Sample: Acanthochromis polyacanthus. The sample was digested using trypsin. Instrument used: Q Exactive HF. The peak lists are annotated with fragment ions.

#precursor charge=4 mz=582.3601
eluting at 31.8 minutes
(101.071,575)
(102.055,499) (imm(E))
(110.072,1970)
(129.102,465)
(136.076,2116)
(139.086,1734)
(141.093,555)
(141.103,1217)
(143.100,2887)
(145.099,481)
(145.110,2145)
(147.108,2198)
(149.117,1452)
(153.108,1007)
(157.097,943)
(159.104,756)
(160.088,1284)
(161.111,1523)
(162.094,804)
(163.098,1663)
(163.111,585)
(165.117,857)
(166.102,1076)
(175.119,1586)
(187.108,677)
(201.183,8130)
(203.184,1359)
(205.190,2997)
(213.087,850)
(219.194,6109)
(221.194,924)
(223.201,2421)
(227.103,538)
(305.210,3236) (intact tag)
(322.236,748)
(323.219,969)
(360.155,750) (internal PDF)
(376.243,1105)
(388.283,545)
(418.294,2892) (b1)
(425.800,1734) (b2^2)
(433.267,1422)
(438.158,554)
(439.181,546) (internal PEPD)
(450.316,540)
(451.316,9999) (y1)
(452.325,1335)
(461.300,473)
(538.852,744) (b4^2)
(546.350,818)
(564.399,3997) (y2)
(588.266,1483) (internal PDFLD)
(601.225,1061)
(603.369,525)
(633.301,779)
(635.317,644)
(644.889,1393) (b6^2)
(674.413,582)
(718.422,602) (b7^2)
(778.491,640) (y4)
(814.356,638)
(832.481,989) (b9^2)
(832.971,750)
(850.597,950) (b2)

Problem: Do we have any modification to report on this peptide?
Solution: Yes, specifically an iTRAQ 8-plex tag on the N-terminus, an iTRAQ 8-plex tag on K2 and an iTRAQ 8-plex tag on K12.

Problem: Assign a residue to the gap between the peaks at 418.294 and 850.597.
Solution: Subtraction gives 432.303, which matches the residue mass of lysine (K) with an iTRAQ 8-plex tag (432.300).

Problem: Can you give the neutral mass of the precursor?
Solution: Using (m/z − 1.00728) × 4, the mass is 2325.411 Da.

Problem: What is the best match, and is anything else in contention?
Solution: [+304.2054]-LK[+304.2054]PEPDFLDVLK[+304.2054]
Estimated confidence: secure

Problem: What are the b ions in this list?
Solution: b1, b2, b4, b6, b7 and b9.